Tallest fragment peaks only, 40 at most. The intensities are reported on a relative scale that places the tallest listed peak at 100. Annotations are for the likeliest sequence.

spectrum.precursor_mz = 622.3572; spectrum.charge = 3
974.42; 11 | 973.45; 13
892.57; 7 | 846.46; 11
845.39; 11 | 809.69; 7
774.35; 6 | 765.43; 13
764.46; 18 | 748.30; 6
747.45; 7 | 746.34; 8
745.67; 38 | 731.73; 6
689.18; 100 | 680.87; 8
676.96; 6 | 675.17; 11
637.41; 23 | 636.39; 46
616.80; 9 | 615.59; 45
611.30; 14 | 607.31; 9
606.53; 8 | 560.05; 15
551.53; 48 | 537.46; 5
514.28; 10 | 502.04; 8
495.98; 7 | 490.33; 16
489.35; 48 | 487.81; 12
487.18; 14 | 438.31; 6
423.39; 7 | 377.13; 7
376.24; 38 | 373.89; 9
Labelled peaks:
ion	m/z
y1+	376.24
y2+	489.35
y3+	636.39
y4+	764.46
y5+	892.57
b2+	514.28
b3+	611.30
b4+	774.35
b5+	845.39
b5++	423.39
b6+	973.45
b6++	487.18
b7++	551.53
b8++	615.59
b9++	689.18
b10++	745.67
a4+ or y4-H2O+	746.34
y1+ iso1	377.13
y2+ iso1	490.33
y3+ iso1	637.41
First choice: (tmt)-HFPYAQQQFLK(tmt)
Confidence: 99%
Modifications: a TMT 6/10/11-plex tag on the N-terminus and a TMT 6/10/11-plex tag on K11
Molecular formula: C84[13C]8H135N19[15N]2O20
Monoisotopic mass: 1864.0401 Da
Matched intensity: 75%
Cleavages seen: 9 of 10
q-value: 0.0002

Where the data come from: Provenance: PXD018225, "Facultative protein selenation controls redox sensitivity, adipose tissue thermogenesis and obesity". Source organism: Mus musculus. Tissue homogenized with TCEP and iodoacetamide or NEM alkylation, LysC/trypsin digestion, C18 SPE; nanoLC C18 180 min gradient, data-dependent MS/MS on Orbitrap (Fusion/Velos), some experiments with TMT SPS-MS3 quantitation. The enzyme used for digestion was trypsin. Fragment spectra were generated by CID and measured on LTQ Orbitrap Velos. Expect fragment mass errors of up to 0.5 m/z.